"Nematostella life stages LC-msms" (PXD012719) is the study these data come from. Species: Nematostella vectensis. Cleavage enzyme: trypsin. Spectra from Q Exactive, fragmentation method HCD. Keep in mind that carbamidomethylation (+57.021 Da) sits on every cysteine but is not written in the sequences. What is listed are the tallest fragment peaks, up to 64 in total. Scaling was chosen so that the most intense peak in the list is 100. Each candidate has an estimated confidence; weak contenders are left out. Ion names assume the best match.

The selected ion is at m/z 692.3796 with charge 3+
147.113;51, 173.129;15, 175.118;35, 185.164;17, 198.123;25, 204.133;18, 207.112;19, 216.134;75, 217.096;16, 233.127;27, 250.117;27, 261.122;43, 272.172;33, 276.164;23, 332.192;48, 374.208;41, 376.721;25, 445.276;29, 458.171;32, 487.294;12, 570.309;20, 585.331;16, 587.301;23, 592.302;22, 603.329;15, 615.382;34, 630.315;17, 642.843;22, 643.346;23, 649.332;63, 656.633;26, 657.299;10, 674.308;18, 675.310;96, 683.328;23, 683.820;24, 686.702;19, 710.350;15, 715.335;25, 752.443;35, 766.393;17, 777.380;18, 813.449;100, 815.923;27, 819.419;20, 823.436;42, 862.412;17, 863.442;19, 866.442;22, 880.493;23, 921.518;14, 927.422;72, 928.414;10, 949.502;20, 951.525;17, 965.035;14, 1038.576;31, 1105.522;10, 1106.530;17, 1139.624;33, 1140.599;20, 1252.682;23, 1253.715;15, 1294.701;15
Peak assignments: 147.11: y1; 207.11: a2; 217.10: b2-18; 332.19: y3; 374.21: PYI internal; 376.72: y7^2; 445.28: y4; 487.29: PYII internal; 570.31: y11^2; 615.38: y6; 686.70: prec-17^3; 710.35: b6; 752.44: y7; 766.39: b14^2; 813.45: y15^2; 815.92: b15^2; 823.44: b7; 880.49: y8; 951.53: y9; 1038.58: y10; 1139.62: y11; 1252.68: y12
Match: FSSKPYIITSAQHAVIGQK
How sure: 0.99
Lower-ranked matches: nothing close
Calculated mass: 2074.1211 Da; Precursor error: -2.0 ppm; Intensity explained: 38%; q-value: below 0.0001; Protein: Kazal-like domain-containing protein (NEMVEDRAFT_v1g213018, A7SJ03); Protein's organism: Nematostella vectensis; Stretches of unproven order: F1-K4, P5-Y6, G17-Q18